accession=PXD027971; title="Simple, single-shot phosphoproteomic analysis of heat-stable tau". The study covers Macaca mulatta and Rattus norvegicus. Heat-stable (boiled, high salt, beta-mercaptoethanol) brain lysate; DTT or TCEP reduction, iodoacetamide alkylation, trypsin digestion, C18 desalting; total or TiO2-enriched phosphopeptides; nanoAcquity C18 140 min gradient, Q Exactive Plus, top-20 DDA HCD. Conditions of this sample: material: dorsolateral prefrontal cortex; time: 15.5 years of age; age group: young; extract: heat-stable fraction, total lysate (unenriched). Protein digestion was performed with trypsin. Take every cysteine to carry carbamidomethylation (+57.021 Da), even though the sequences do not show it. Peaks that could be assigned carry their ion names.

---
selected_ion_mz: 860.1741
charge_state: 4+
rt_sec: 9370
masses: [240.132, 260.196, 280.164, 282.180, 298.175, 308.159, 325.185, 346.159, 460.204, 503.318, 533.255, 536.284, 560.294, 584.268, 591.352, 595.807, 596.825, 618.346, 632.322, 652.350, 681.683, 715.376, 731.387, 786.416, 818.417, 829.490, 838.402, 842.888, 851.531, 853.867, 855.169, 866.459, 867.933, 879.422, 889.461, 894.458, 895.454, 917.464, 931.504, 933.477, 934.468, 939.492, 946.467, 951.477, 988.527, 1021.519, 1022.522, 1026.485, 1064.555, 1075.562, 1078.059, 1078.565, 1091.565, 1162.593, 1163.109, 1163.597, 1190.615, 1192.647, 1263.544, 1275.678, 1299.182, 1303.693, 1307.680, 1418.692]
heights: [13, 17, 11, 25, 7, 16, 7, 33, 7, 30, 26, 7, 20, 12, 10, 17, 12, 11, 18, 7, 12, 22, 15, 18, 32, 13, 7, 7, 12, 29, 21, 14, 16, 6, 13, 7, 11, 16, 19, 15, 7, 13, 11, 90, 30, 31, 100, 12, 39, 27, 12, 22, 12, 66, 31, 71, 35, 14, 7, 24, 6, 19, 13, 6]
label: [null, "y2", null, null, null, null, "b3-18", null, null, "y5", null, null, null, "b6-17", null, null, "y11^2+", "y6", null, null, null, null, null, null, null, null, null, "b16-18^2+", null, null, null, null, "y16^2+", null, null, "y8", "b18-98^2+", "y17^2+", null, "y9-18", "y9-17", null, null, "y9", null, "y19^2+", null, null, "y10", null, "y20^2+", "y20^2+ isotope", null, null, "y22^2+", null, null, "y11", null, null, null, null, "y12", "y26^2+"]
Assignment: QTIGNSCGT[+79.9663]IGLIHAVANNQDKLGFEDGSVLK isolated at M+1
Estimated confidence: toss-up, 60%
Competing matches: QTIGNS[+79.9663]CGTIGLIHAVANNQDKLGFEDGSVLK isolated at M+1 (long shot, 20%); QT[+79.9663]IGNSCGTIGLIHAVANNQDKLGFEDGSVLK isolated at M+1 (long shot, 10%)
Same sequence; the site is what is uncertain.